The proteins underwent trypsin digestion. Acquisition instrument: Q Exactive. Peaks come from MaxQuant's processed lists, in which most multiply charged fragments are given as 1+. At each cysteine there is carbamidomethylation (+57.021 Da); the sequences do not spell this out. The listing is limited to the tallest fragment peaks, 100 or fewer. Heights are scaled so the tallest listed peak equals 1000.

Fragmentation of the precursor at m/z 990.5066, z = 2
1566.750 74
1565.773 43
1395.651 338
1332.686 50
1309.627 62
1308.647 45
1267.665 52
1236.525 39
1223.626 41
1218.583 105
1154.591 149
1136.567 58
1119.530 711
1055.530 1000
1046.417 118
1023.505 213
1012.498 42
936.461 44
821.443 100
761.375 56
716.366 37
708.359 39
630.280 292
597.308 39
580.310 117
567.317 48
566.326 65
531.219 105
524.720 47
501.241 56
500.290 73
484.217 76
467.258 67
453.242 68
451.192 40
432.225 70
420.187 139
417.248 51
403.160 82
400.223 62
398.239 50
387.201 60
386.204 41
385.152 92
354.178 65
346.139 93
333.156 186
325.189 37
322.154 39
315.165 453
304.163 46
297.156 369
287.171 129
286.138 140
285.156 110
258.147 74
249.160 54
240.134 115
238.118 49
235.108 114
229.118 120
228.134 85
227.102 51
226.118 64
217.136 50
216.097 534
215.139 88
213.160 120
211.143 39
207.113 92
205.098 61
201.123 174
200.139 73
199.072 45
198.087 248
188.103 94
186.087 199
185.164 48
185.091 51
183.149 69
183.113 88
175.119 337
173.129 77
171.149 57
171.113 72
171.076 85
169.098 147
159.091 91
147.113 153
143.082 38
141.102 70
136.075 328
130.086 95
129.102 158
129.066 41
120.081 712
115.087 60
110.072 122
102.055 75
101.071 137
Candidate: DTVVGISGDISDLQYIER
Probability: 0.90
Modifications: none
Error: +7.0 ppm
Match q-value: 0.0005
Precursor neutral mass: 1978.999 Da
Ion assignments: {"y12+": 1395.651, "y1+": 175.119, "immonium Y": 136.075, "y8+": 1023.505, "immonium Q": 101.071, "y4+": 580.310, "y6+": 821.443, "immonium E": 102.055, "y3-NH3+": 400.223, "y3+": 417.248, "b6-H2O+": 567.317, "y2+": 304.163, "b2-H2O+": 199.072, "y11+": 1308.647, "y7+": 936.461, "y14+": 1565.773, "y5+": 708.359}